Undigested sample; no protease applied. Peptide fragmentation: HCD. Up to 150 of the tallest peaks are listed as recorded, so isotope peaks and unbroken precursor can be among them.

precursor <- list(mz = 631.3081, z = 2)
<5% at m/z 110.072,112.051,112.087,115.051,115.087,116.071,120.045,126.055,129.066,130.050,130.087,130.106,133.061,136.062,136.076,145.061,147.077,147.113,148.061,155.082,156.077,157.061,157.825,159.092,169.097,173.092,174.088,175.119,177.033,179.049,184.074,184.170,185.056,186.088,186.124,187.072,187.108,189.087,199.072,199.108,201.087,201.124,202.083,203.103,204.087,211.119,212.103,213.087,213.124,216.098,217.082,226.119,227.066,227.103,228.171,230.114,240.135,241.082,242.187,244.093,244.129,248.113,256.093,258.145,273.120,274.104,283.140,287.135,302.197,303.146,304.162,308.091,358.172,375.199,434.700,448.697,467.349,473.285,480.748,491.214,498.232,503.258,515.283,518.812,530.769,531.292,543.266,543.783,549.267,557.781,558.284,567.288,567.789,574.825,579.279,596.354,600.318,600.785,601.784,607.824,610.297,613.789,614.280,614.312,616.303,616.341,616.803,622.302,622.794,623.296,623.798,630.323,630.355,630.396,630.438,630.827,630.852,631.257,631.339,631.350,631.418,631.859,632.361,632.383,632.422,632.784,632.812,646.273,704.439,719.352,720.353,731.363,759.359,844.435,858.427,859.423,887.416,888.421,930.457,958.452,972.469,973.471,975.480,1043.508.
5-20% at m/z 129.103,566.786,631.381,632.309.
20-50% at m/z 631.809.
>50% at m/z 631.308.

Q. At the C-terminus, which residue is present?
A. E, glutamate.

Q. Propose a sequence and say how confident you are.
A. {"SNANRCLQARE": "high"}

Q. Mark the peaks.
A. 631.31 is parent^2; 622.79 is parent-NH3^2; 557.78 is b10^2; 202.08 is b2; 287.14 is y2-NH3; 719.35 is y6; 622.30 is parent-H2O^2; 623.30 is parent-NH3^2+i; 887.42 is b8; 558.28 is b10^2+i; 1043.51 is y9-NH3; 503.26 is y4; 130.05 is y1-H2O; 972.47 is y8-NH3; 375.20 is y3; 148.06 is y1; 759.36 is b7; 273.12 is b3; 958.45 is b9; 358.17 is y3-NH3; 616.34 is y5; 858.43 is y7-NH3; 184.07 is b2-H2O; 185.06 is b2-NH3; 543.27 is b5; 112.09 is Imm-R-NH3; 549.27 is b10-NH3^2; 579.28 is y10-NH3^2; 888.42 is b8+i; 720.35 is y6+i; 256.09 is b3-NH3; 530.77 is y9^2; 304.16 is y2; 930.46 is a9; 174.09 is a2; 623.80 is parent-NH3^2+2i; 731.36 is a7; 859.42 is a8; 646.27 is b6; 973.47 is y8-NH3+i

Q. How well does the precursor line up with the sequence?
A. Calculated m/z 631.3069 implies an error of +1.8 ppm.